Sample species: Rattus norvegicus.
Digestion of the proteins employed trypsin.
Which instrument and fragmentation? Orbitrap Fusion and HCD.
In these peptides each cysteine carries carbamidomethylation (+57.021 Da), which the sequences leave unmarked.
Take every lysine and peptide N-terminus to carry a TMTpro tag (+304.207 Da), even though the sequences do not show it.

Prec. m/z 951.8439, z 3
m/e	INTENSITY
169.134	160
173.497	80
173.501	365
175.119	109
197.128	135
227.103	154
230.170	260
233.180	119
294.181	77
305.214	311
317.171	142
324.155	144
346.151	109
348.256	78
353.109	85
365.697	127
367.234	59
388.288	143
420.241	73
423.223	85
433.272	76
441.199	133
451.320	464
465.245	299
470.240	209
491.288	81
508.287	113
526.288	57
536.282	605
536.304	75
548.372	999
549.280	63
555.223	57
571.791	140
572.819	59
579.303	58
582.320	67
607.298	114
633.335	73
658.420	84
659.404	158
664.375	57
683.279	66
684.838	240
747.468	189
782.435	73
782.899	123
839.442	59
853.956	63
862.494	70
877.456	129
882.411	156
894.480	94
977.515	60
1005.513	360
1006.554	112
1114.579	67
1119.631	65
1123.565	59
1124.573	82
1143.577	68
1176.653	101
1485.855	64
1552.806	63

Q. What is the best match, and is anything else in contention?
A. CAPPFQHPEPVLGLGSGEQPK [high]

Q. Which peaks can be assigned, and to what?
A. y1 = 451.320; y2 = 548.372; y5 = 862.494; y7 = 1006.554; y8 = 1119.631; y9 = 1176.653; y12 = 1485.855; b1 = 465.245; b2 = 536.282; b3 = 633.335; b5 = 877.456; b6 = 1005.513; b7++ = 571.791; b9++ = 684.838; b11++ = 782.899; b12++ = 839.442; y3-H2O = 658.420; y3-NH3 = 659.404; b7-H2O = 1124.573; a2 = 508.287; a6 = 977.515; internal-PV-CO = 169.134; internal-PV = 197.128; internal-PE = 227.103; internal-PEP = 324.155; internal-PVLG = 367.234; internal-PEPV = 423.223; internal-PPFQ = 470.240; internal-PEPVL = 536.304; internal-PPFQH = 607.298; intact tag = 305.214

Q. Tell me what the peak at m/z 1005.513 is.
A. Assignment for m/z 1005.513: b6, i.e. the first 6 residues (CAPPFQ), charge 1+.

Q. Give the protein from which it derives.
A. NAC alpha domain containing (Nacad, A0ABK0L8A8), residues 1290 to 1310.

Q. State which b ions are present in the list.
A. b1, b2, b3, b5, b6, b7, b9, b11 and b12.